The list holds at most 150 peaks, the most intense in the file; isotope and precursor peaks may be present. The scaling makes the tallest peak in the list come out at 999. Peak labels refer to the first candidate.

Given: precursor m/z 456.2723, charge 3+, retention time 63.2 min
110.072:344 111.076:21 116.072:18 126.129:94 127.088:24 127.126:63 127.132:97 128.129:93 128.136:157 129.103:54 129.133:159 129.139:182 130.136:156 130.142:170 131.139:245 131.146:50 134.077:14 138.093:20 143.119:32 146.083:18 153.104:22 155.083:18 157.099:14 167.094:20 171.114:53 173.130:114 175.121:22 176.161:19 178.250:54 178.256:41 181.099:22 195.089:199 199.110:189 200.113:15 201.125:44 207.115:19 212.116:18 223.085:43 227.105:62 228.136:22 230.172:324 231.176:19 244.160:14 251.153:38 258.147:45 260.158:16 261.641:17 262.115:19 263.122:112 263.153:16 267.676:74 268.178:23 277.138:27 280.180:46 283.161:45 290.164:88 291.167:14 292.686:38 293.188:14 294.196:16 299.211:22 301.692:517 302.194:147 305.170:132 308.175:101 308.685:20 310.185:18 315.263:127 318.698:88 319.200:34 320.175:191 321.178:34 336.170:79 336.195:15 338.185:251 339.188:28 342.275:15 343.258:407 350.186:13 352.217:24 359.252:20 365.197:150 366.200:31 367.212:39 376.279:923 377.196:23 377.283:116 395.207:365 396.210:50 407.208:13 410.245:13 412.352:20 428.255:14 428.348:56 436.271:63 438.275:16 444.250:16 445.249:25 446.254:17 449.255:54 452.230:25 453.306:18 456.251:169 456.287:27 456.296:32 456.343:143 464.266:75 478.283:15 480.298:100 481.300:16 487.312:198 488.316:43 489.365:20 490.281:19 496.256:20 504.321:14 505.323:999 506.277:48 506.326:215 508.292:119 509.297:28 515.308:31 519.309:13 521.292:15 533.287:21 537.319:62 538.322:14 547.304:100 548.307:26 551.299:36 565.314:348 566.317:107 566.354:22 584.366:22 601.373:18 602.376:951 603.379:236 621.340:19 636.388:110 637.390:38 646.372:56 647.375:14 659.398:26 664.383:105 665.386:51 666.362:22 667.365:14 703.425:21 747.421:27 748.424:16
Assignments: y1 at 376.28 | y2 at 505.32 | y3 at 602.38 | y3++ at 301.69 | y4 at 703.43 | y4++ at 352.22 | b2 at 201.13 | b3 at 338.19 | b4 at 395.21 | b5 at 508.29 | b6 at 565.31 | b6++ at 283.16 | b7 at 664.38 | y1-NH3 at 359.25 | y2-H2O at 487.31 | y2-H2O++ at 244.16 | y3-H2O at 584.37 | y3-H2O++ at 292.69 | b3-H2O at 320.18 | b4-H2O at 377.20 | b5-H2O at 490.28 | b6-H2O at 547.30 | b7-H2O at 646.37 | b8-H2O at 747.42 | a2 at 173.13 | a4 at 367.21 | a5 at 480.30 | a6 at 537.32 | a7 at 636.39 | internal-GV-CO at 129.10 | internal-GI-CO at 143.12 | internal-GV at 157.10 | internal-HG-CO at 167.09 | internal-GI at 171.11 | internal-TP-H2O at 181.10 | internal-HG at 195.09 | internal-TP at 199.11 | internal-PE at 227.11 | internal-GIG at 228.14 | internal-LH at 251.15 | internal-GVT at 258.15 | internal-LHG at 308.18 | internal-HGIG at 365.20 | imm H at 110.07 | intact tag at 230.17 | reporter ion at 126.13 | reporter ion at 127.13 | reporter ion at 127.13 | reporter ion at 128.13 | reporter ion at 128.14 | reporter ion at 129.13 | reporter ion at 129.14 | reporter ion at 130.14 | reporter ion at 130.14 | reporter ion at 131.14 | reporter ion at 131.15 | imm H isotope at 111.08 | internal-TP isotope at 200.11 | intact tag isotope at 231.18 | y3-H2O++ isotope at 293.19 | y3++ isotope at 302.19 | b3-H2O isotope at 321.18 | b3 isotope at 339.19 | internal-HGIG isotope at 366.20 | y1 isotope at 377.28 | b4 isotope at 396.21 | a5 isotope at 481.30 | y2-H2O isotope at 488.32 | y2 isotope at 506.33 | b5 isotope at 509.30 | a6 isotope at 538.32 | b6-H2O isotope at 548.31 | b6 isotope at 566.32 | y3 isotope at 603.38 | a7 isotope at 637.39 | b7-H2O isotope at 647.38 | b7 isotope at 665.39 | b8-H2O isotope at 748.42
What it could be:
#1 SLHGIGVTPEK(+229.16) (very strong, 99%)
Modifications: a TMT 6/10/11-plex tag on K11
Chemical formula: C58[13C]4H104N15[15N]O18
Monoisotopic mass: 1365.7819 Da
Error: +9.6 ppm
Cleavages seen: 9 of 10
Source protein: ATPase AAA-2 domain protein (Dhaf_0389, B8G1T3)
Residues: 48-58
Species: Desulfitobacterium hafniense
Observed mass: 1365.795 Da
Order not shown by the fragments: S1-L2

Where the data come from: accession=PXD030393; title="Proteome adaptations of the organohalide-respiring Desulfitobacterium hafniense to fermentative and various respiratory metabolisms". The biological material was derived from Desulfitobacterium hafniense DCB-2. Recorded for this sample: strain: DCB-2; material: cells; extract: OFF-Gel peptide fraction; fraction: 08. Enzyme: trypsin. Setup: Orbitrap Fusion Lumos, HCD.